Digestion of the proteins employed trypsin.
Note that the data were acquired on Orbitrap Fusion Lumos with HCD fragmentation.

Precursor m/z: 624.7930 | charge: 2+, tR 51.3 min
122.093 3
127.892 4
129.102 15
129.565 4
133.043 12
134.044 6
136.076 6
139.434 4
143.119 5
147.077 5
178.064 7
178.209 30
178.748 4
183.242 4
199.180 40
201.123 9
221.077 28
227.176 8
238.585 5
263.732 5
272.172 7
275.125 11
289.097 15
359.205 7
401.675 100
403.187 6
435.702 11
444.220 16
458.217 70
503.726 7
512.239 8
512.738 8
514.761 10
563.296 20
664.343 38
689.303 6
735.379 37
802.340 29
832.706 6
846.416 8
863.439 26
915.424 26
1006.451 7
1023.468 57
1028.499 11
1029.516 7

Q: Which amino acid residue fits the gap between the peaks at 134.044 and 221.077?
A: Observed 87.033, residue mass 87.032, matched to serine (S).

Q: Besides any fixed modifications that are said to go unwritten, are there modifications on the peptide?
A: None to report.

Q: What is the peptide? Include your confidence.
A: HHQGPMNLLSD (prob. 99%)

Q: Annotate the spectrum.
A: y1 (134.044); internal-LL-CO (199.180); internal-LS (201.123); y2 (221.077); internal-LL (227.176); b2 (275.125); b7++ (401.675); b3 (403.187); b8++ (458.217); b9++ (514.761); b7 (802.340); y8 (846.416); b8 (915.424); b9 (1028.499)

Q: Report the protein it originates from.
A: Inter-alpha-trypsin inhibitor heavy chain 4 (ITIH4, F7GAG4), residues 763 to 773; it is shared, with other genes numbering 1.

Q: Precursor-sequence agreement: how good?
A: The error is -0.2 ppm relative to the theoretical m/z of 624.7931.

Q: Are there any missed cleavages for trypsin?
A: No, none.

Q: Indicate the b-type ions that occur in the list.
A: b2, b3, b7, b8 and b9.